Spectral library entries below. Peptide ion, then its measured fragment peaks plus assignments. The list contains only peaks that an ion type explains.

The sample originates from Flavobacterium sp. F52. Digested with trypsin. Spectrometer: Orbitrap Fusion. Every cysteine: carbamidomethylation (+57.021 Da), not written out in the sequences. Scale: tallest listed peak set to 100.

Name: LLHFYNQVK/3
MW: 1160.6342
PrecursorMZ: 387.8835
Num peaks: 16
356.2261 26 y3-H2O
357.2121 17 y3-NH3
364.2283 47 b3
398.2176 49 LHF internal
459.7280 27 y7-NH3^2
468.2361 61 y7^2
471.2552 32 y4-NH3
488.2808 52 y4
511.2937 17 b4
516.2661 34 y8-NH3^2
524.7819 21 y8^2
651.3456 40 y5
674.3600 13 b5
781.3860 25 y6-NH3
788.4097 13 b6
798.4139 100 y6
Confidence in the match: confident